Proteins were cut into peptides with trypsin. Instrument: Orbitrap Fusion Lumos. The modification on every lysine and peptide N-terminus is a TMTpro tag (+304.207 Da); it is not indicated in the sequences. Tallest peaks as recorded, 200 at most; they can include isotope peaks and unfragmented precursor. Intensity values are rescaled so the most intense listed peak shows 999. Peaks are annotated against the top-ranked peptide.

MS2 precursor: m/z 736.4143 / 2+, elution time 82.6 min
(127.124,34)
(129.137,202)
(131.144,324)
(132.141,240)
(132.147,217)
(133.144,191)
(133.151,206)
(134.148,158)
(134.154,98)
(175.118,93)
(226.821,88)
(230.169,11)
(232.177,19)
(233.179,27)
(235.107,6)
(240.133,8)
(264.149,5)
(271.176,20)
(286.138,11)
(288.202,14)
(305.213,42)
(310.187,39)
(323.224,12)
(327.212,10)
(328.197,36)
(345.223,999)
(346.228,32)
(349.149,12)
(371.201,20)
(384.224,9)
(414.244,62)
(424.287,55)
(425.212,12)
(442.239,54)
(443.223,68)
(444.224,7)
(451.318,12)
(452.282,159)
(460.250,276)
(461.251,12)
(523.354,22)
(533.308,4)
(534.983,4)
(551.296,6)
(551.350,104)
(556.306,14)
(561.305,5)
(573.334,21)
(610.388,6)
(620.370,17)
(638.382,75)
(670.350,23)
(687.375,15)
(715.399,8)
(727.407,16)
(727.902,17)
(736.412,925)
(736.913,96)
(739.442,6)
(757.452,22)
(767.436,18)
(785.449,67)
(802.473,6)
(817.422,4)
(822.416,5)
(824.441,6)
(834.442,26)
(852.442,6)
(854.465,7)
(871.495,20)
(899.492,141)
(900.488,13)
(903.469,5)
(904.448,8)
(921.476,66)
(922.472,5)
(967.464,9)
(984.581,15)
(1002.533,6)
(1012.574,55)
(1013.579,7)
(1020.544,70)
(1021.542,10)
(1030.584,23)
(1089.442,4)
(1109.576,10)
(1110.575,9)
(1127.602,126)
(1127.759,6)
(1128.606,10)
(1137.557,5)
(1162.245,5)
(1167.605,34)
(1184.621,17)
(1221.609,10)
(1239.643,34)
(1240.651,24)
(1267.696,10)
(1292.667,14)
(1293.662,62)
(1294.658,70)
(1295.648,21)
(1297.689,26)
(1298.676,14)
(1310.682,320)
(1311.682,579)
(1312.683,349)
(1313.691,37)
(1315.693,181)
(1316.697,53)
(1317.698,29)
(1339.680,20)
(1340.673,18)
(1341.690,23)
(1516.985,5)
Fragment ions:
175.118	y1
288.202	y2
345.223	y3
460.250	y4
573.334	y5
687.375	y6
834.442	y7
921.476	y8
1020.544	y9
452.282	b1
551.350	b2
638.382	b3
785.449	b4
899.492	b5
1012.574	b6
1127.602	b7
1184.621	b8
271.176	y2-NH3
327.212	y3-H2O
328.197	y3-NH3
442.239	y4-H2O
443.223	y4-NH3
556.306	y5-NH3
670.350	y6-NH3
817.422	y7-NH3
903.469	y8-H2O
904.448	y8-NH3
1002.533	y9-H2O
620.370	b3-H2O
767.436	b4-H2O
1167.605	b8-NH3
424.287	a1
523.354	a2
610.388	a3
757.452	a4
871.495	a5
984.581	a6
727.407	prec-H2O^2
727.902	prec-NH3^2
736.412	prec^2
235.107	internal SF
286.138	internal IN[+0.9840]G
349.149	internal SFN
305.213	intact tag
127.124	reporter
129.137	reporter
131.144	reporter
132.141	reporter
132.147	reporter
133.144	reporter
133.151	reporter
134.148	reporter
134.154	reporter
346.228	y3 isotope
444.224	y4-NH3 isotope
461.251	y4 isotope
736.913	prec^2 isotope
900.488	b5 isotope
922.472	y8 isotope
1013.579	b6 isotope
1021.542	y9 isotope
1128.606	b7 isotope
Rank 1: FVSFNIN[+0.9840]GLR
Est. probability: 99%
Close rivals: none in contention
Mods: deamidation on N7 | Chemical formula: C62[13C]7H107N15[15N]2O18 | Calculated mass: 1470.8156 Da | Explained intensity: 71% | Precursor neutral mass: 1470.814 Da | Order not fixed by the main ion series: none